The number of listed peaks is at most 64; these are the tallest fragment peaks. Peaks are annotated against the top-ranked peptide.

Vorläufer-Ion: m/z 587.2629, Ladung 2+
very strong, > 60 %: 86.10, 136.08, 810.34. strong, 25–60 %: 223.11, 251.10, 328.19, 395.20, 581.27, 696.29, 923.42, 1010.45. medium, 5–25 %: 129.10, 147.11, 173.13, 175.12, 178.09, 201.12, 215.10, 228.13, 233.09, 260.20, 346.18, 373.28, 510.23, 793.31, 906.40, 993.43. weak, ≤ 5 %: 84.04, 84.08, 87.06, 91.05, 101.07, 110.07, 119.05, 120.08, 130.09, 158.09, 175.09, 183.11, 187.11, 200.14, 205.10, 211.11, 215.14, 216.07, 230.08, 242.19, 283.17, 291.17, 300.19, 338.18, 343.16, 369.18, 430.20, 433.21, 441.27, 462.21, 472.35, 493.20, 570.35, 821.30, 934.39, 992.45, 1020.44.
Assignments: 175.12 y1 +R; 338.18 y2 +Y; 395.20 y3 +G; 510.23 y4 +D; 581.27 y5 +A; 696.29 y6 +D; 810.34 y7 +N; 923.42 y8 +L; 462.21 y8²⁺; 1010.45 y9 +S; 251.10 b2 +YS; 158.09 y1-NH3; 493.20 y4-NH3; 793.31 y7-NH3; 906.40 y8-NH3; 992.45 y9-H2O; 993.43 y9-NH3; 233.09 b2-H2O; 346.18 b3-H2O; 223.11 a2; 173.13 int SL-CO; 183.11 int SL-H2O; 200.14 int LN-CO; 201.12 int SL; 228.13 int LN; 230.08 int ND; 343.16 int LND; 430.20 int SLND; 86.10 imm. L/I; 87.06 imm. N; 136.08 imm. Y
Candidates, best first:
1. YSLNDADGYR | 0.99
Molecular formula: C50H72N14O19
Precursor error: +1.2 ppm
Bonds covered: 9 of 9
Organism: Drosophila melanogaster
Measured neutral mass: 1172.511 Da

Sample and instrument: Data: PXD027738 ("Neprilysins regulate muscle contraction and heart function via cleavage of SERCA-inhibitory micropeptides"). The material is from Drosophila melanogaster. Conditions of this sample: material: third instar larvae; genotype: mef2-Gal4 > UAS-Nep4A::roGFP (muscle overexpression of GFP-tagged Nep4); treatment: bait: Nep4A::roGFP; extract: anti-GFP pull-down, on-bead tryptic digest. Protease: trypsin. Mass spectrometer used: Q Exactive.